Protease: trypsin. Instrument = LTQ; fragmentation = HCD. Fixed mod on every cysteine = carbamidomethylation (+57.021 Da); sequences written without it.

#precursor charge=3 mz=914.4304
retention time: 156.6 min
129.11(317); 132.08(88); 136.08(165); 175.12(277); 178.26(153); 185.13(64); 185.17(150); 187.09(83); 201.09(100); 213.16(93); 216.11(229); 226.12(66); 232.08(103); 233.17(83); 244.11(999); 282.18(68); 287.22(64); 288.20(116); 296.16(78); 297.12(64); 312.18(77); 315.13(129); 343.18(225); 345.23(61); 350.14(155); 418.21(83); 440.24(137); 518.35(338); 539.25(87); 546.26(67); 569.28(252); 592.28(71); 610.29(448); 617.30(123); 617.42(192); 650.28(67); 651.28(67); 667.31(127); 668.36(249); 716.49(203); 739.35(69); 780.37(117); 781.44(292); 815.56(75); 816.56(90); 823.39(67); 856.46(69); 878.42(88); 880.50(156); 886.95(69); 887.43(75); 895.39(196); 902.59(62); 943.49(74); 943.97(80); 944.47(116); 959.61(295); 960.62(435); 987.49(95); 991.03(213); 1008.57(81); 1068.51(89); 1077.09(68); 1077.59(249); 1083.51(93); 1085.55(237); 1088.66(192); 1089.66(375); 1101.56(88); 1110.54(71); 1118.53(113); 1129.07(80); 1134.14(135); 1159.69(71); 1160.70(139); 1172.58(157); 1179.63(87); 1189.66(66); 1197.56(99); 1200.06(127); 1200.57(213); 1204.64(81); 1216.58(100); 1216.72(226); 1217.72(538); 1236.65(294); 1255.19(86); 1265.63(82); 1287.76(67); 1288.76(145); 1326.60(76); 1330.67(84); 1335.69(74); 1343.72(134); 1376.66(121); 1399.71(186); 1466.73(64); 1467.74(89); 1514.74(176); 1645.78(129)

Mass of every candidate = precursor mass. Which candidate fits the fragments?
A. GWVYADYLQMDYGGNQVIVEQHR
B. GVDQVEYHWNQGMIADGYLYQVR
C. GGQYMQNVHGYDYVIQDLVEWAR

A - GWVYADYLQMDYGGNQVIVEQHR. Counting the matched b and y ions gives 19 for A, 1 for B and 1 for C.

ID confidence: 0.99
Ions assigned: 136.08 -> imm. Y, 175.12 -> y1, 216.11 -> a2, 244.11 -> b2, 312.18 -> y2, 343.18 -> b3, 350.14 -> int YAD, 440.24 -> y3, 569.28 -> y4, 781.44 -> y6, 823.39 -> y14²⁺, 878.42 -> y15-H2O²⁺, 880.50 -> y7, 887.43 -> y15²⁺, 943.97 -> y16²⁺, 944.47 -> y16²⁺ iso1, 1008.57 -> y8, 1118.53 -> y19²⁺, 1179.63 -> y10, 1200.06 -> y20²⁺, 1200.57 -> y20²⁺ iso1, 1236.65 -> y11, 1399.71 -> y12, 1514.74 -> y13, 1645.78 -> y14